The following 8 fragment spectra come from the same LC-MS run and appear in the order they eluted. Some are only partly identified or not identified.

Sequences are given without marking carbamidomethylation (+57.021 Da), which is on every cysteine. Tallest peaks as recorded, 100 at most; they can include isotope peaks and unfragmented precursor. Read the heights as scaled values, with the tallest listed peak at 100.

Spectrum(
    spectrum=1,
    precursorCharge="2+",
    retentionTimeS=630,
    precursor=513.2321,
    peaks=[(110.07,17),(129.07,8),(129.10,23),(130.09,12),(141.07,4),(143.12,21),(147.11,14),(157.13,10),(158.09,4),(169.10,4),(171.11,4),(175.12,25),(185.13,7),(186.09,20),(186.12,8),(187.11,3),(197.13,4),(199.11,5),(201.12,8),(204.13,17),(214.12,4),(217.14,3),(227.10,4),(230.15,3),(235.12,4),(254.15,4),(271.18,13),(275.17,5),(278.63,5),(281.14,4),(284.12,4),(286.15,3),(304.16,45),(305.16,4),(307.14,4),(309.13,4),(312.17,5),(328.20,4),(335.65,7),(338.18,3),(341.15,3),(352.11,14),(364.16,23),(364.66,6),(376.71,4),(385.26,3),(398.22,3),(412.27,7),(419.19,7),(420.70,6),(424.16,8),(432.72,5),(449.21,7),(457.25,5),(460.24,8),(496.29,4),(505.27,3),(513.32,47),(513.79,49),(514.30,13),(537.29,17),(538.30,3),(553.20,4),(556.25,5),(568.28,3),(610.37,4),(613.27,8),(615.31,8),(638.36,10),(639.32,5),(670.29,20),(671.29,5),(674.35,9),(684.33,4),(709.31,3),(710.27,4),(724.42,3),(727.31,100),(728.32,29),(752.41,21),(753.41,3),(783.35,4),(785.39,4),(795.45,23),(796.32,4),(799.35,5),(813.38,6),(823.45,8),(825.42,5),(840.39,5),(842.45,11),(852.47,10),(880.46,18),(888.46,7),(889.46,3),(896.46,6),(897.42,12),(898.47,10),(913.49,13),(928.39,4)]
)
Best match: PEDSHPGMR
How sure: leaning, 75%
Observed mass: 1024.450 Da
Annotation: 110.07 is imm H; 158.09 is y1-NH3; 175.12 is y1; 199.11 is a2; 227.10 is b2; 460.24 is y4; 684.33 is y6; 799.35 is y7; 928.39 is y8

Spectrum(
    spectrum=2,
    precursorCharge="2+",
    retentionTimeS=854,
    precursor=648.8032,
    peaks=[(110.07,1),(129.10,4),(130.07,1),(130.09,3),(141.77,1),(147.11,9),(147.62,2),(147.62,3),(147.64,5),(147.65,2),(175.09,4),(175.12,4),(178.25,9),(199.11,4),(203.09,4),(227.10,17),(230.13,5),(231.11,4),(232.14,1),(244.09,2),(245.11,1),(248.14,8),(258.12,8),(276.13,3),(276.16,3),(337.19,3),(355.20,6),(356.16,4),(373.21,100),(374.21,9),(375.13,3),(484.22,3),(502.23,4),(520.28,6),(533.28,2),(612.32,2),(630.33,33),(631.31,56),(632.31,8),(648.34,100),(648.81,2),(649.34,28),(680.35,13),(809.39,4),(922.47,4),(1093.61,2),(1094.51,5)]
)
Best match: MAGDIEPNGGAHK
How sure: fairly confident, 90%
Theoretical neutral mass: 1295.5928 Da
Error: -0.8 ppm
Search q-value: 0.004
Observed mass: 1295.592 Da
Order not shown by the fragments: M1-A2, G3-D4, P7-H12
Annotation: 110.07 is imm H; 129.10 is y1-H2O; 130.09 is y1-NH3; 147.11 is y1; 175.09 is a2; 203.09 is b2; 375.13 is b4; 680.35 is y7; 809.39 is y8; 922.47 is y9; 1094.51 is y11

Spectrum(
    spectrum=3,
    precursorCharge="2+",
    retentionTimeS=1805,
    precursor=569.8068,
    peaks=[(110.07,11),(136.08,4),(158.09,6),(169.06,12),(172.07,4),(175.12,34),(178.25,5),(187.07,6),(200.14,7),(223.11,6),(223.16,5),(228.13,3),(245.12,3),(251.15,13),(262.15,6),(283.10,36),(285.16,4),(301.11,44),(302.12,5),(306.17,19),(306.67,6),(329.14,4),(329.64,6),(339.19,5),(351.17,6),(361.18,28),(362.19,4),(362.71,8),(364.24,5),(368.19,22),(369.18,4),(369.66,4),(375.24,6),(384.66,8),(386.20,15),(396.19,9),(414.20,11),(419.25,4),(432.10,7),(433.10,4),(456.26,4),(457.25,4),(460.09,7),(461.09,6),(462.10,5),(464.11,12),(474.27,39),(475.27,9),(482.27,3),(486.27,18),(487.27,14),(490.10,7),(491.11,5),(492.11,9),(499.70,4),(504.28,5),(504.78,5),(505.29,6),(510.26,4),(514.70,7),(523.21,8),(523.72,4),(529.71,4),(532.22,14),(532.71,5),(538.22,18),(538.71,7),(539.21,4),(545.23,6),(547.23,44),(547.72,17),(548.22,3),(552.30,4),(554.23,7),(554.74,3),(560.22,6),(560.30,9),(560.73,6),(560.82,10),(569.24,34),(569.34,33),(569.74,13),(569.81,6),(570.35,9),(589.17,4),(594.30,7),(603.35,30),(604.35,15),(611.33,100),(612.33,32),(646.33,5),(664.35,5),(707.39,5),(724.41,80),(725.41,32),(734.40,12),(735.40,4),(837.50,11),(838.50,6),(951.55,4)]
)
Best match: EGNIIHLGER at M+1
How sure: confident, 99%
Theoretical neutral mass: 1136.5938 Da
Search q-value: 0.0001
Observed mass: 1137.599 Da (M+1 peak)
Order not shown by the fragments: E1-G2, G8-E9
Annotation: 110.07 is imm H; 158.09 is y1-NH3; 169.06 is b2-H2O; 172.07 is GN internal; 175.12 is y1; 187.07 is b2; 200.14 is NI-CO internal; 223.16 is IH-CO internal; 228.13 is NI internal; 251.15 is IH internal; 283.10 is b3-H2O; 285.16 is GNI internal; 301.11 is b3; 302.12 is b3 13C; 306.17 is y5^2; 306.67 is y5^2 13C; 361.18 is y3; 362.19 is y3 13C; 362.71 is y6^2; 364.24 is IIH internal; 386.20 is a4; 396.19 is b4-H2O; 414.20 is b4; 419.25 is y7^2; 456.26 is y4-H2O; 457.25 is y4-NH3; 474.27 is y4; 475.27 is y4 13C; 560.30 is prec-H2O^2; 594.30 is y5-NH3; 611.33 is y5; 612.33 is y5 13C; 646.33 is b6-H2O; 664.35 is b6; 707.39 is y6-NH3; 724.41 is y6; 725.41 is y6 13C; 837.50 is y7; 838.50 is y7 13C

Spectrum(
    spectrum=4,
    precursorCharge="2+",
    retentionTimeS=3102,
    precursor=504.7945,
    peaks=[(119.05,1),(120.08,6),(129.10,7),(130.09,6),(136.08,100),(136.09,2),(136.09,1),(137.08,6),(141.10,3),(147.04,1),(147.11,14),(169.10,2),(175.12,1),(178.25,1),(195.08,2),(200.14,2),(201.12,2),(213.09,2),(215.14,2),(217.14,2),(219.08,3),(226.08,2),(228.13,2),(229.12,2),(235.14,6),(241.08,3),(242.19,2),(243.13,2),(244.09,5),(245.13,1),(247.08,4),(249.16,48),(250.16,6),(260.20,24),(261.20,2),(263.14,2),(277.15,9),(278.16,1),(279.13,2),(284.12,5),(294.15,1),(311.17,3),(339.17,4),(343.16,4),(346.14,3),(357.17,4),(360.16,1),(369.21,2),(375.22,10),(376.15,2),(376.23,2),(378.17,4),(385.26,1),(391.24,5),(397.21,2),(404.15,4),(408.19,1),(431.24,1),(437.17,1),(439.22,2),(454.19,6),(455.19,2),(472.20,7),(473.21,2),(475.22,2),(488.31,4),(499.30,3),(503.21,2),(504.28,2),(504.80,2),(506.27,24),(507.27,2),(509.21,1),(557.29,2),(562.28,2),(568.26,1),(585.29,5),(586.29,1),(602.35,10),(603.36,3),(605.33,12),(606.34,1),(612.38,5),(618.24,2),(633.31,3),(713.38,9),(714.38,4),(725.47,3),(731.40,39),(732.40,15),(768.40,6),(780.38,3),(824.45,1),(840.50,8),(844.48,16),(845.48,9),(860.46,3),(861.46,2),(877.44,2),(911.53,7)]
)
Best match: PADIINPLR
How sure: fairly confident, 90%
Theoretical neutral mass: 1007.5764 Da
Error: -1.9 ppm
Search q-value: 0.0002
Observed mass: 1007.574 Da
Order not shown by the fragments: P7-L8
Annotation: 141.10 is a2; 169.10 is b2; 175.12 is y1; 284.12 is b3; 369.21 is a4; 385.26 is y3; 397.21 is b4; 499.30 is y4; 504.80 is prec^2; 612.38 is y5; 725.47 is y6; 840.50 is y7; 911.53 is y8

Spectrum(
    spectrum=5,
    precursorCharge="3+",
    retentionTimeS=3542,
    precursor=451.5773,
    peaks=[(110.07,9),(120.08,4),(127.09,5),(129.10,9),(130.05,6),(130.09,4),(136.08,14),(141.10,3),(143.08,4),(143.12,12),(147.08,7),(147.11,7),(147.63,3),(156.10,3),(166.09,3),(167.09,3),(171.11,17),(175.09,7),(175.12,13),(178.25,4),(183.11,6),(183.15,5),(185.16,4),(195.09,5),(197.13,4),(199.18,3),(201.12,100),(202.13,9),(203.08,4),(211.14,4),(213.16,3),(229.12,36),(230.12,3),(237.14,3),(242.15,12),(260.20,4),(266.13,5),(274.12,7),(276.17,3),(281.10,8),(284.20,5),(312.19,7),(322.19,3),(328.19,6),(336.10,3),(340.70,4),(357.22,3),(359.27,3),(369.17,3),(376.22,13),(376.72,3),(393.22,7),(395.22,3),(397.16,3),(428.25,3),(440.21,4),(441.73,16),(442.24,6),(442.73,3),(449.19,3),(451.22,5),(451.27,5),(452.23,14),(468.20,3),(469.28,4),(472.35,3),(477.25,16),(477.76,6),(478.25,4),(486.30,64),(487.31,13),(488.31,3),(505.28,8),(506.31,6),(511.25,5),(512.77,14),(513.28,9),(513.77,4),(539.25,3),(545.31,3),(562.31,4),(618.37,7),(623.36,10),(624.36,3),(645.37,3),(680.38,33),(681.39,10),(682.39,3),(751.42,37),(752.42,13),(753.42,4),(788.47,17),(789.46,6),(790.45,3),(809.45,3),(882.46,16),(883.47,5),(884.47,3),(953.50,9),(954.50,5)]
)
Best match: DLVAAMAGHPLTR at M+1
How sure: confident, 99%
Theoretical neutral mass: 1350.7078 Da
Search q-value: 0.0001
Species: Moorella thermoacetica
Observed mass: 1351.710 Da (M+1 peak)
Order not shown by the fragments: D1-L2, P10-L11
Annotation: 110.07 is imm H; 143.08 is AA internal; 143.12 is VA-CO internal; 167.09 is GH-CO internal; 171.11 is VA internal; 175.09 is AM-CO internal; 175.12 is y1; 183.15 is PL-CO internal; 185.16 is LV-CO internal; 195.09 is GH internal; 201.12 is a2; 202.13 is a2 13C; 203.08 is AM internal; 211.14 is PL internal; 213.16 is LV internal; 229.12 is b2; 230.12 is b2 13C; 242.15 is VAA internal; 266.13 is AGH internal; 274.12 is AAM internal; 276.17 is y2; 284.20 is LVA internal; 312.19 is y5^2; 328.19 is b3; 340.70 is y6^2; 376.22 is y7^2; 376.72 is y7^2 13C; 441.73 is y8^2; 442.24 is y8^2 13C; 442.73 is y8^2 13C2; 469.28 is y4-NH3; 477.25 is y9^2; 477.76 is y9^2 13C; 478.25 is y9^2 13C2; 486.30 is y4; 487.31 is y4 13C; 488.31 is y4 13C2; 512.77 is y10^2; 513.28 is y10^2 13C; 513.77 is y10^2 13C2; 562.31 is y11^2; 623.36 is y5; 624.36 is y5 13C; 680.38 is y6; 681.39 is y6 13C; 682.39 is y6 13C2; 751.42 is y7; 752.42 is y7 13C; 753.42 is y7 13C2; 882.46 is y8; 883.47 is y8 13C; 884.47 is y8 13C2; 953.50 is y9; 954.50 is y9 13C

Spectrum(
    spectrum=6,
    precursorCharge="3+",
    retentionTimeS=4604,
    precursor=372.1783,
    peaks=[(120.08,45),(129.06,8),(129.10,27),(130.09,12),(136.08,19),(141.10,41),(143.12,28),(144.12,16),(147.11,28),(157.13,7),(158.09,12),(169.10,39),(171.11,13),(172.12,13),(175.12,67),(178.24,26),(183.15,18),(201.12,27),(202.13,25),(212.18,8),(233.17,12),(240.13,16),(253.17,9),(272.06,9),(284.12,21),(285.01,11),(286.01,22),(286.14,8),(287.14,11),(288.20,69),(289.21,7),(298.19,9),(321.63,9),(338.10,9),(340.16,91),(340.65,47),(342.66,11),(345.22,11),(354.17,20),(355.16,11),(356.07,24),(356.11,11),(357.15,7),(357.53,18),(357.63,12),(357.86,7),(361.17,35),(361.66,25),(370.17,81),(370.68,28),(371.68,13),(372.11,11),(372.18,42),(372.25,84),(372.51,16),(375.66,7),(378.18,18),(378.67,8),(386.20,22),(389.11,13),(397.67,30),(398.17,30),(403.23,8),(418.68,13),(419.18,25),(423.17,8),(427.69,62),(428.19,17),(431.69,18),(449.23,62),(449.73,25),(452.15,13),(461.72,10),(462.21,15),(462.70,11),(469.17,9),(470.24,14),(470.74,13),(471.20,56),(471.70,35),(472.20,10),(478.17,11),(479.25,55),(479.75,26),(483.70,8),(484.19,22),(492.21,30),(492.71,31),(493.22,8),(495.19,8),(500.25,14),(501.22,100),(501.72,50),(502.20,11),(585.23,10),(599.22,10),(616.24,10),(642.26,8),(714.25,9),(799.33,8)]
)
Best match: IFDALNDLR, carrying a calcium ion in place of two protons (+37.947 Da) at an undetermined site
How sure: fairly confident, 90%
Observed mass: 1113.513 Da
Annotation: 120.08 is imm F; 158.09 is y1-NH3; 175.12 is y1; 233.17 is a2; 288.20 is y2; 289.21 is y2 13C; 338.10 is D[Cation:Ca]AL internal; 386.20 is y3-NH3; 403.23 is y3; 418.68 is y7-H2O^2; 419.18 is y7-NH3^2; 427.69 is y7^2; 428.19 is y7^2 13C; 452.15 is D[Cation:Ca]ALN internal; 492.71 is y8-NH3^2; 493.22 is y8-NH3^2 13C; 500.25 is y4-NH3; 501.22 is y8^2; 501.72 is y8^2 13C

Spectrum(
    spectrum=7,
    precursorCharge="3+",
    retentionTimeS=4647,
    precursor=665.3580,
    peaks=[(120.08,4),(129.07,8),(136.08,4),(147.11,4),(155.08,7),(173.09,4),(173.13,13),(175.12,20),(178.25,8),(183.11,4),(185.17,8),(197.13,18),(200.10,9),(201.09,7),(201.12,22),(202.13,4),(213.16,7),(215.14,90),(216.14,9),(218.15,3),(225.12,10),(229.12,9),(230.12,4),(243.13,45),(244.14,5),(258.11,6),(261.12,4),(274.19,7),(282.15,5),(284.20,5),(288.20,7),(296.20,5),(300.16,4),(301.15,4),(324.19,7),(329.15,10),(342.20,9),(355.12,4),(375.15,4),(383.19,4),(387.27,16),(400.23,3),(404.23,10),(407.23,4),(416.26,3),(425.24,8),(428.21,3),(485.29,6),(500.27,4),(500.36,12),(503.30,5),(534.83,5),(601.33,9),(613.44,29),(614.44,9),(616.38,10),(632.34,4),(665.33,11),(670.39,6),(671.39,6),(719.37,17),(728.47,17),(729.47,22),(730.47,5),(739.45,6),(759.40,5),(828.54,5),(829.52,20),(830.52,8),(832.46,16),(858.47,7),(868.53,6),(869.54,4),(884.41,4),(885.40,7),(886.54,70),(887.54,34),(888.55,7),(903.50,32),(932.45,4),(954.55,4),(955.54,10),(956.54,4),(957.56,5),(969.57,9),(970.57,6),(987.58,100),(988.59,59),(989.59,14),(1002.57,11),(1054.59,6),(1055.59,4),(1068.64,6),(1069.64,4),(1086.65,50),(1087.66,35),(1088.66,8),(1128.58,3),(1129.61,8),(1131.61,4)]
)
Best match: VLIVEEQEPVVEDQVIR
How sure: leaning, 75%
Observed mass: 1993.052 Da
Annotation: 175.12 is y1; 185.17 is a2; 213.16 is b2; 288.20 is y2; 387.27 is y3; 759.40 is y6; 858.47 is y7; 1054.59 is y9; 1055.59 is y9 13C

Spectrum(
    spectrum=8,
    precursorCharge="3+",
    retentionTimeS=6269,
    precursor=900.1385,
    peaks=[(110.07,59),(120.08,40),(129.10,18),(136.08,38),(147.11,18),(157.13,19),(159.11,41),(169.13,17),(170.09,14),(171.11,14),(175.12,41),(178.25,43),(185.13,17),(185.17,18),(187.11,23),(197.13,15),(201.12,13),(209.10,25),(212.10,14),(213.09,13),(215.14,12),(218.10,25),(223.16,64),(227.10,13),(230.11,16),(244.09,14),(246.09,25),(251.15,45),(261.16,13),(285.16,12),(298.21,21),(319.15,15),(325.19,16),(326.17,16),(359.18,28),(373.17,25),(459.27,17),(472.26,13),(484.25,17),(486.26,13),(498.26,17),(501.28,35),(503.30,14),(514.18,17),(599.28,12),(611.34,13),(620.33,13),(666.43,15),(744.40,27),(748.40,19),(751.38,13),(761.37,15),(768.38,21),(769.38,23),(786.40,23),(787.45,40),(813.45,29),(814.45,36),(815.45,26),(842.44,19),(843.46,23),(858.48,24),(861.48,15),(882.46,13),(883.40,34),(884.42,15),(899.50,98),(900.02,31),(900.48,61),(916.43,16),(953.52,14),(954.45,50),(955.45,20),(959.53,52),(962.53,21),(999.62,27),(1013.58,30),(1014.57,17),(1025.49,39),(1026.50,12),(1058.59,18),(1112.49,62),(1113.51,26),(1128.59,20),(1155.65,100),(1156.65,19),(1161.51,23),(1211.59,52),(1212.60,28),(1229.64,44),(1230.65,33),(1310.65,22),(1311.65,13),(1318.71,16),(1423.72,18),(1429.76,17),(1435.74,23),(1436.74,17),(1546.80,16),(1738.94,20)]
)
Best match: SVADIMLATLHNNYPVTAGQVVAGTR
How sure: confident, 99%
Theoretical neutral mass: 2697.3908 Da
Error: +1.1 ppm
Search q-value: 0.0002
Species: Moorella thermoacetica
Observed mass: 2697.394 Da
Order not shown by the fragments: S1-V2, A3-D4, M6-L10, G19-V21, V22-T25
Annotation: 110.07 is imm H; 136.08 is imm Y; 159.11 is a2; 175.12 is y1; 187.11 is b2; 212.10 is TAG-H2O internal; 230.11 is TAG internal; 285.16 is GQV internal; 373.17 is b4; 486.26 is b5; 503.30 is y5; 787.45 is y8; 842.44 is y16^2; 858.48 is y9; 959.53 is y10; 1058.59 is y11; 1155.65 is y12; 1156.65 is y12 13C; 1318.71 is y13; 1546.80 is y15

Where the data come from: Origin (species): Moorella thermoacetica ATCC 39073. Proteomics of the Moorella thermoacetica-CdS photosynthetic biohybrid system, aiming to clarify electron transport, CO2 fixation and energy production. Recorded for this sample: strain: ATCC 39073. The proteins were cleaved with trypsin. Instrument: Orbitrap Fusion Lumos, HCD.